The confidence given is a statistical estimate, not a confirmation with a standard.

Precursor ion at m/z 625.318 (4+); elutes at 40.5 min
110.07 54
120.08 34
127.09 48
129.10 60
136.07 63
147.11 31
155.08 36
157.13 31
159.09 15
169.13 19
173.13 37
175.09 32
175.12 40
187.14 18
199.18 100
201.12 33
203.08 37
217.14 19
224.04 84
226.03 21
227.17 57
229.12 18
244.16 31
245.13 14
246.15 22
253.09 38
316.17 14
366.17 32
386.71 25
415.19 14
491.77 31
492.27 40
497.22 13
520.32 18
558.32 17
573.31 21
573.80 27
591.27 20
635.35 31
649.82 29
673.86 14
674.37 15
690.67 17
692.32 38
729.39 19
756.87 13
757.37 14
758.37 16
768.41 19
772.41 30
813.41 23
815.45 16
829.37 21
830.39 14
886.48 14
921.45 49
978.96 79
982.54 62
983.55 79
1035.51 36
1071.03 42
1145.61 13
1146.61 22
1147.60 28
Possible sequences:
1. ILMAIDSELVDRDVVHTSEEAR (confidence 99%)
PTMs: none; Chemical formula: C105H176N30O38S; Calculated monoisotopic mass: 2497.2483 Da; Explained intensity: 34%; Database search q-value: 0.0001; Source protein: Exportin-T (XPOT, O43592); Protein positions: 145-166; Order not shown by the fragments: S7-E8, V10-D11, R12-V15, S18-E20
Peak annotations: imm(H) = 110.07; y1 = 175.12; a2 = 199.18; b2 = 227.17; y2 = 246.15; int(LMA) = 316.17; y7++ = 415.19; y5 = 591.27; y11++ = 649.82; y18+++ = 690.67; y6 = 692.32; y13++ = 756.87; y13++ 13C = 757.37; y14++ = 813.41; y7 = 829.37; y16++ = 921.45; y17++ = 978.96; y18++ = 1035.51; y19++ = 1071.03

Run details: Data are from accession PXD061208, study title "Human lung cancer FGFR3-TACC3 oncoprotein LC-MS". Species sampled: Homo sapiens. Sample details: strain: A549; material: cell lysate immunoprecipitate; extract: anti-FLAG immunoprecipitation. Proteins were digested with trypsin. Acquisition details: instrument Orbitrap Exploris 480, fragmentation HCD.